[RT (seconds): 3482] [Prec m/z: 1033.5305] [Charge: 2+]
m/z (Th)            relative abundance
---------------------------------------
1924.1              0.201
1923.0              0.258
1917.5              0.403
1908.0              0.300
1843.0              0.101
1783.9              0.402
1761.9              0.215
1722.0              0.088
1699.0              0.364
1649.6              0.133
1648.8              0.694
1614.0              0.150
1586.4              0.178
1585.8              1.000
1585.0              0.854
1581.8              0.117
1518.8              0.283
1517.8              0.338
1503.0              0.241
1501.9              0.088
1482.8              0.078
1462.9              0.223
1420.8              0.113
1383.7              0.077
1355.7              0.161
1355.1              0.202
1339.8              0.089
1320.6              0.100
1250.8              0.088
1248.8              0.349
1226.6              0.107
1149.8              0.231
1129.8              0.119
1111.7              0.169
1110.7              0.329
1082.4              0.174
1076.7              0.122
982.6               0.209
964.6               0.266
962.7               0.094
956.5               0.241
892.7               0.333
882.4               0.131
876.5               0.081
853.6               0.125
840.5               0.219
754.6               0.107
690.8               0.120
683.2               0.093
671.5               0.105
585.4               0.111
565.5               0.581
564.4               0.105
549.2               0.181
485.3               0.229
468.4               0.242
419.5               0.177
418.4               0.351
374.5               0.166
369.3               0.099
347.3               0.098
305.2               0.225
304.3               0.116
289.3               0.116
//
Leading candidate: [+304.2054]-LFM[+15.9949]EDQEVAVVYFR - 99%
Molecular formula: C88[13C]7H144N21[15N]O27S; Monoisotopic mass: 2065.0497 Da; Matched intensity: 31%; Bonds covered: 9 of 13; Source protein: Glutathione synthetase (Gss, P46413); Protein positions: 254-267
Peak assignments: 1648.8 (y13) | 565.5 (b2) | 418.4 (b1) | 1110.7 (y9) | 964.6 (y8-H2O) | 468.4 (y3-NH3) | 956.5 (b5) | 485.3 (y3) | 305.2 (y2-NH3) | 982.6 (y8) | 1111.7 (y9 iso1) | 1355.7 (a9) | 853.6 (y7) | 1581.8 (b11) | 304.3 (y2-H2O) | 754.6 (y6) | 1501.9 (y12) | 1482.8 (b10) | 1383.7 (b9)

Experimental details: The sample was taken from Rattus rattus. Sample details: material: INS-1E insulinoma cells; strain: INS-1E. Enzyme: trypsin. Note that the data were acquired on LTQ Orbitrap Velos with CID fragmentation. Fragment m/z values are accurate only to about 0.5.